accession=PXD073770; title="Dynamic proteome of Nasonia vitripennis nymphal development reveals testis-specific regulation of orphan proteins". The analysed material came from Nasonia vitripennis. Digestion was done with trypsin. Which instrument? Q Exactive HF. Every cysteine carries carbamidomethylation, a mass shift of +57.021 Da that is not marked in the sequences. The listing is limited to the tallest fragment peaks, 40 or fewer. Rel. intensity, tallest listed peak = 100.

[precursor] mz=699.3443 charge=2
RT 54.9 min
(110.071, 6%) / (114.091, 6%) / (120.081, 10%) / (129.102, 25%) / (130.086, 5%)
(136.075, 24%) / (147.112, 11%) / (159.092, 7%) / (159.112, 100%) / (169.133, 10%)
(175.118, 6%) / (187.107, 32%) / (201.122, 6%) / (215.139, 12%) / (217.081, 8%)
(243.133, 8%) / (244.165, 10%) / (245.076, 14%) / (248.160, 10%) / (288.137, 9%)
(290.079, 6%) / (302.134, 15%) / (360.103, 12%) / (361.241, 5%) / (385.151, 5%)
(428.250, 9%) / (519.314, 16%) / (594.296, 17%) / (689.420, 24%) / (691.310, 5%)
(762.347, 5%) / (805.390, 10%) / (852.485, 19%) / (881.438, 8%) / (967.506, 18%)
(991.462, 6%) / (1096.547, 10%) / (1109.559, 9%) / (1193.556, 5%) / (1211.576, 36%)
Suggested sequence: SVDEDYGLGTITK
Match probability: 99%
PTMs: none
Precursor mass error: +1.3 ppm
Explained intensity: 72%
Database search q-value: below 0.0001
Source protein: Fatty acid synthase (A0A7M7H896)
Species: Nasonia vitripennis
Neutral mass: 1396.674 Da
Residues whose order the peaks leave open: S1-V2, G7-L8, G9-T10
Peak annotations: 129.102 = y1-H2O; 130.086 = y1-NH3; 136.075 = imm. Y; 147.112 = y1; 159.112 = a2; 187.107 = b2; 215.139 = TI internal; 217.081 = DE-CO internal; 245.076 = DE internal; 248.160 = y2; 302.134 = b3; 360.103 = DED internal; 361.241 = y3; 519.314 = y5; 689.420 = y7; 852.485 = y8; 967.506 = y9; 1096.547 = y10; 1193.556 = y11-H2O; 1211.576 = y11